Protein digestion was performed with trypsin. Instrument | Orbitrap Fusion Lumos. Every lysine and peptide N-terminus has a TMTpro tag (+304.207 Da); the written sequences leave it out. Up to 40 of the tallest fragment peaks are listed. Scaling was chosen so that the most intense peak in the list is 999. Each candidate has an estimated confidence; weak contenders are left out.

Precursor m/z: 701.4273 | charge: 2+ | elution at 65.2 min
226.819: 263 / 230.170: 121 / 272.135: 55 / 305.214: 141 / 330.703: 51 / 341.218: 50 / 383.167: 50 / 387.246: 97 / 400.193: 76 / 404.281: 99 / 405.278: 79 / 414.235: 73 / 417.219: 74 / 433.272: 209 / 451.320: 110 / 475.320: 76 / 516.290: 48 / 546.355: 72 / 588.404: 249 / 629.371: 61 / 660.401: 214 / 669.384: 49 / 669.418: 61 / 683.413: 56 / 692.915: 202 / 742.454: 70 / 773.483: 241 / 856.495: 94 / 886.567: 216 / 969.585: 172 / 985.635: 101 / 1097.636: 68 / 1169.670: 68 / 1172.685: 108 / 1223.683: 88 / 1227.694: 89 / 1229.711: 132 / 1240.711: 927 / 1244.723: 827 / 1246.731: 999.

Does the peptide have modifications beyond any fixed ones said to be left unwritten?
No, none.

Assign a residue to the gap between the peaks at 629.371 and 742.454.
The gap is 113.083, which matches leucine or isoleucine (L/I), residue mass 113.084.

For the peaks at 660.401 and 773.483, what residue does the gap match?
Measured gap 113.082 versus residue mass 113.084: a match to leucine or isoleucine (L/I).

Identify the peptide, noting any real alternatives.
QLNLLVQNR [99%]

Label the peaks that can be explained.
272.135: y2-NH3, 305.214: tag ion, 341.218: int(LNL), 400.193: y3-NH3, 405.278: a1, 417.219: y3, 433.272: b1, 516.290: y4, 546.355: b2, 629.371: y5, 660.401: b3, 692.915: precursor-NH3²⁺, 742.454: y6, 773.483: b4, 856.495: y7, 886.567: b5, 969.585: y8, 985.635: b6

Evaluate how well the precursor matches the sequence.
The theoretical m/z is 701.4285, which gives an error of -1.7 ppm.

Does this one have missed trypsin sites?
Zero missed sites.

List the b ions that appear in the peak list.
b1, b2, b3, b4, b5 and b6.